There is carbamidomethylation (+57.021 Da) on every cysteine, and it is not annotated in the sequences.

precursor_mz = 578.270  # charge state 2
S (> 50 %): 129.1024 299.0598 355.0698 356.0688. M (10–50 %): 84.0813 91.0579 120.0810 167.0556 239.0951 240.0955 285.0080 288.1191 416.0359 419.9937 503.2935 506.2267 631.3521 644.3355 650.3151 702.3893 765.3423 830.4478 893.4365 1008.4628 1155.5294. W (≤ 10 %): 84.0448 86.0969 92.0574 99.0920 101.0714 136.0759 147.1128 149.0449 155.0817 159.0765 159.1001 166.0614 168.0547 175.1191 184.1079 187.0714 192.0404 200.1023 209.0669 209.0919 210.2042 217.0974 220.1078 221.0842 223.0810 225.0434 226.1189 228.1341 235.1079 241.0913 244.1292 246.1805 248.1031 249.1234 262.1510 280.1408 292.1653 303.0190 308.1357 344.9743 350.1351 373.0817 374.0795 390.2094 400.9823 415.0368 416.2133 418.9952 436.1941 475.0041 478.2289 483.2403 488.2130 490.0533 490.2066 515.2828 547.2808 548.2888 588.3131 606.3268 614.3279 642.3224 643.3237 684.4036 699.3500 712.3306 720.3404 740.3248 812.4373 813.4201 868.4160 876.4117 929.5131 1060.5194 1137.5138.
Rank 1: FDKDAYKPGD, probability 99%
Modified residues: none
Elemental formula: C52H74N12O18
Monoisotopic mass: 1154.5244 Da
Bond coverage: 7 of 9
Source protein: Putative Surface associated S-layer protein (NCAV_0187, A0A2K5AP30)
Protein positions: 1007-1016
Species: Candidatus Nitrosocaldus
Observed mass: 1154.525 Da
Peptide ends: one end was not made by the enzyme
Peak assignments:
- 288.12: y3
- 416.21: y4
- 650.32: y6
- 765.34: y7
- 893.44: y8
- 1008.46: y9
- 506.23: b4
- 740.32: b6
- 868.42: b7
- 483.24: b8++
- 876.41: y8-NH3
- 488.21: b4-H2O
- 235.11: a2
- 478.23: a4
- 712.33: a6
- 1155.53: precursor
- 84.08: imm. K-NH3
- 120.08: imm. F
- 136.08: imm. Y

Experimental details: Species: Candidatus Nitrosocaldus cavascurensis. Membranes isolated by ultracentrifugation, solubilized with DDM, separated on 3-12% blue-native PAGE; bands excised, reduced, alkylated, trypsin digested, StageTip desalted; nanoLC (UltiMate 3000) Q Exactive HF-X, HCD, label-free. The sample: material: cell membrane fraction; medium: freshwater medium with 1 mM ammonium chloride and 1 mM pyruvate; setting: bioreactor batch culture at 68 °C, pH 7.0; extract: n-dodecyl-beta-D-maltoside solubilized membrane proteins, blue-native PAGE gel bands. Digestion enzyme: trypsin. Peaks come from MaxQuant's processed lists, in which most multiply charged fragments are given as 1+.